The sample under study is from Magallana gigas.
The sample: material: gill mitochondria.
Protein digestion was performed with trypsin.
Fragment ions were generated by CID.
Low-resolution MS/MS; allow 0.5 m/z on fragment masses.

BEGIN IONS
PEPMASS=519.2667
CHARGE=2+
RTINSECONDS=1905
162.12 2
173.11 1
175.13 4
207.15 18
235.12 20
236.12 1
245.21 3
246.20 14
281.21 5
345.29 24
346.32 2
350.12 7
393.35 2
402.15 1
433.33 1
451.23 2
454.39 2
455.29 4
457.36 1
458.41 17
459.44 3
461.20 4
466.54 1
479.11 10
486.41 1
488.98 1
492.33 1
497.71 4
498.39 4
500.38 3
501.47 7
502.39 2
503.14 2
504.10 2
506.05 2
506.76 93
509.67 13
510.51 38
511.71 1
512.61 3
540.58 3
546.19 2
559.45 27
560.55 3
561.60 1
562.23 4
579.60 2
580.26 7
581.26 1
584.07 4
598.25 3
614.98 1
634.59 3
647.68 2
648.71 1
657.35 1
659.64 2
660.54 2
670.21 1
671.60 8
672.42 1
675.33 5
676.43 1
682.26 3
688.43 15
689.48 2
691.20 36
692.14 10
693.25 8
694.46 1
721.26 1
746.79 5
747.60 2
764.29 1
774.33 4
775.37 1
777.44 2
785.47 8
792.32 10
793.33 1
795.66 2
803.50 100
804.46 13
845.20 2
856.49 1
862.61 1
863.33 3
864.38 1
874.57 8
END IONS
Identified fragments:
  175.13 y1 +R
  246.20 y2 +A
  345.29 y3 +V
  458.41 y4 +L
  559.45 y5 +T
  688.43 y6 +E
  803.50 y7 +D
  874.57 y8 +A
  235.12 b2 +YA
  350.12 b3 +D
  479.11 b4 +E
  580.26 b5 +T
  792.32 b7 +LV
  785.47 y7-H2O
  461.20 b4-H2O
  562.23 b5-H2O
  675.33 b6-H2O
  774.33 b7-H2O
  207.15 a2
  451.23 a4
  510.51 precursor-H2O^2+
  459.44 y4 isotope
  560.55 y5 isotope
  581.26 b5 isotope
  676.43 b6-H2O isotope
  689.48 y6 isotope
  775.37 b7-H2O isotope
  793.33 b7 isotope
  804.46 y7 isotope
Proposed peptide: YADETLVAR
Conf.: 0.99
PTMs: none | Calculated mass: 1036.5189 Da | Matched intensity: 56% | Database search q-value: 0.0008 | Measured neutral mass: 1036.519 Da | Stretches of unproven order: none